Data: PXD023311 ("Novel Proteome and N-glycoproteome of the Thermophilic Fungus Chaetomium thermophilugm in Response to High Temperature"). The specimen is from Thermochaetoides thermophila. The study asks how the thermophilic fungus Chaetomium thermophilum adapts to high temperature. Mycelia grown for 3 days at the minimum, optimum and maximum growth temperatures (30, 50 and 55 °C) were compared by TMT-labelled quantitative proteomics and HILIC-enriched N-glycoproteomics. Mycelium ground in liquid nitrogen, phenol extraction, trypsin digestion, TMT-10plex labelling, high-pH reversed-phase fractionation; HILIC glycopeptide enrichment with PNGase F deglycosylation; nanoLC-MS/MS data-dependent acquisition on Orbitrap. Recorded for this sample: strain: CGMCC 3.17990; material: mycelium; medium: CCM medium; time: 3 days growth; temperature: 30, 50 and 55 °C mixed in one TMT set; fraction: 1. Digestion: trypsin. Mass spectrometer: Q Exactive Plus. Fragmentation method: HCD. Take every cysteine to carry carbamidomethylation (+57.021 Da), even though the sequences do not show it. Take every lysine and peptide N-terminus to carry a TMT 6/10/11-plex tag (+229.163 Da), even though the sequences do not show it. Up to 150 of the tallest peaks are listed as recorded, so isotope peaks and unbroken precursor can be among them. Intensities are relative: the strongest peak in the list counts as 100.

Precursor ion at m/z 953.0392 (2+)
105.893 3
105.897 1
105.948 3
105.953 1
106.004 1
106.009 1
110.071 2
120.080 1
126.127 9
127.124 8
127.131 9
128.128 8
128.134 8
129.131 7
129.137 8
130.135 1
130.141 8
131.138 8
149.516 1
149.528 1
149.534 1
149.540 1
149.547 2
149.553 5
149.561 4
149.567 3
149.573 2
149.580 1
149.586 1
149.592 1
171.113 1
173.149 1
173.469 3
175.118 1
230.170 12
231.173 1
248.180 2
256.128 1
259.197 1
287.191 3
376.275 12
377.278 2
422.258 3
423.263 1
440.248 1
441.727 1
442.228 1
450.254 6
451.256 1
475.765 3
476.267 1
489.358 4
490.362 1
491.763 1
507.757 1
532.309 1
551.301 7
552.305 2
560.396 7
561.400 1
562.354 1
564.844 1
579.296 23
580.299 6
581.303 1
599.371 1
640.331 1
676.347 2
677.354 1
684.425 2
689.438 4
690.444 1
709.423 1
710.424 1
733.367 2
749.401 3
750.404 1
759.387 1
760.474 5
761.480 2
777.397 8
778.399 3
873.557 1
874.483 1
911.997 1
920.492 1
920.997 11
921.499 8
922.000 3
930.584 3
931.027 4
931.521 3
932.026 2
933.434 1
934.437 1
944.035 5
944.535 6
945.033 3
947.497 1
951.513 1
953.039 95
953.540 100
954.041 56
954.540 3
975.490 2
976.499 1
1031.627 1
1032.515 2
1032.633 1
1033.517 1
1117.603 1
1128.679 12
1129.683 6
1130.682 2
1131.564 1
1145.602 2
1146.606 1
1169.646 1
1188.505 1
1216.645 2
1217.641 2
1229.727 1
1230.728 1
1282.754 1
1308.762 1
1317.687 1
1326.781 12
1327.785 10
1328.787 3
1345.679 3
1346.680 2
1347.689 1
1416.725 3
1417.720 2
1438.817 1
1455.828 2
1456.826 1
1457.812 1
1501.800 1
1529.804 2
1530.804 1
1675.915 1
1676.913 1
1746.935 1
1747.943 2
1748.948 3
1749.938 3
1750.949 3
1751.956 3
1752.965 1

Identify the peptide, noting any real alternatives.
GYEPTPTGLAEALK (confidence 0.99)

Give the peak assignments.
376.275 [y1] | 489.358 [y2] | 560.396 [y3] | 689.438 [y4] | 760.474 [y5] | 873.557 [y6] | 930.584 [y7] | 1031.627 [y8] | 1128.679 [y9] | 564.844 [y9^2+] | 1229.727 [y10] | 1326.781 [y11] | 1455.828 [y12] | 287.191 [b1] | 450.254 [b2] | 579.296 [b3] | 676.347 [b4] | 777.397 [b5] | 975.490 [b7] | 1032.515 [b8] | 1145.602 [b9] | 1216.645 [b10] | 1345.679 [b11] | 1416.725 [b12] | 1529.804 [b13] | 1308.762 [y11-H2O] | 759.387 [b5-H2O] | 259.197 [a1] | 422.258 [a2] | 551.301 [a3] | 749.401 [a5] | 947.497 [a7] | 1117.603 [a9] | 1317.687 [a11] | 1501.800 [a13] | 944.035 [parent-H2O^2+] | 953.039 [parent^2+] | 171.113 [internal GL] | 256.128 [internal PTG] | 440.248 [internal PTGLA] | 230.170 [tag ion] | 126.127 [reporter ion] | 127.124 [reporter ion] | 127.131 [reporter ion] | 128.128 [reporter ion] | 128.134 [reporter ion] | 129.131 [reporter ion] | 129.137 [reporter ion] | 130.135 [reporter ion] | 130.141 [reporter ion] | 131.138 [reporter ion] | 231.173 [tag ion iso1] | 377.278 [y1 iso1] | 423.263 [a2 iso1] | 451.256 [b2 iso1] | 490.362 [y2 iso1] | 552.305 [a3 iso1] | 561.400 [y3 iso1] | 580.299 [b3 iso1] | 581.303 [b3 iso2] | 677.354 [b4 iso1] | 690.444 [y4 iso1] | 750.404 [a5 iso1] | 761.480 [y5 iso1] | 778.399 [b5 iso1] | 944.535 [parent-H2O^2+ iso1] | 945.033 [parent-H2O^2+ iso2] | 953.540 [parent^2+ iso1] | 954.041 [parent^2+ iso2] | 954.540 [parent^2+ iso3] | 976.499 [b7 iso1] | 1032.633 [y8 iso1] | 1033.517 [b8 iso1] | 1129.683 [y9 iso1] | 1130.682 [y9 iso2] | 1146.606 [b9 iso1] | 1217.641 [b10 iso1] | 1230.728 [y10 iso1] | 1327.785 [y11 iso1] | 1328.787 [y11 iso2] | 1346.680 [b11 iso1] | 1347.689 [b11 iso2] | 1417.720 [b12 iso1] | 1456.826 [y12 iso1] | 1530.804 [b13 iso1]

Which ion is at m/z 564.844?
You are looking at y9^2+ at m/z 564.844, which corresponds to the last 9 residues (PTGLAEALK), charge 2+.